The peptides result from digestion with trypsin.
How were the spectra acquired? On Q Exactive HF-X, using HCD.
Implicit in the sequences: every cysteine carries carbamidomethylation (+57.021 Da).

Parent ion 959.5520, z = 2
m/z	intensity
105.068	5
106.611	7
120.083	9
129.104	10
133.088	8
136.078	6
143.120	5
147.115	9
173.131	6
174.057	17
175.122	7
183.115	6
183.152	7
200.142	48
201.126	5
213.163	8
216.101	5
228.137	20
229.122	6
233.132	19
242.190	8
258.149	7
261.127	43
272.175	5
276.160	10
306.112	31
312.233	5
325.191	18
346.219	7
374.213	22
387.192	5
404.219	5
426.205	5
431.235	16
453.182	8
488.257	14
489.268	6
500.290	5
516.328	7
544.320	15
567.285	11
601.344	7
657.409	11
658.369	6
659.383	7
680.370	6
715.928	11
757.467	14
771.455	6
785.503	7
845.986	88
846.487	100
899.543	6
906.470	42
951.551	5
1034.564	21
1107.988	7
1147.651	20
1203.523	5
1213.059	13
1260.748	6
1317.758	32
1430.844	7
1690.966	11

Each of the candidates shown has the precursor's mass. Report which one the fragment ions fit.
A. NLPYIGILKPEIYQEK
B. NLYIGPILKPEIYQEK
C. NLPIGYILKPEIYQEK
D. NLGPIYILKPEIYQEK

Best fit: A
Series b and y, matched ions: 19 for A, 12 for B, 13 for C and 12 for D.

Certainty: 0.99
Explained peaks: y1-H2O (129.104), Y immonium (136.078), y1 (147.115), a2 (200.142), b2 (228.137), int. PY-CO (233.132), int. LK (242.190), y2-H2O (258.149), int. PY (261.127), y2 (276.160), b3 (325.191), int. LPY (374.213), y3-NH3 (387.192), y3 (404.219), int. PYIG (431.235), b4 (488.257), int. PYIGI (544.320), y4 (567.285), b5 (601.344), int. PYIGIL (657.409), b6 (658.369), y11++ (659.383), y5 (680.370), y12++ (715.928), b7 (771.455), y14++ (845.986), y14++ 13C (846.487), y7 (906.470), y8 (1034.564), y9 (1147.651), y10 (1260.748), y11 (1317.758), y12 (1430.844), y14 (1690.966)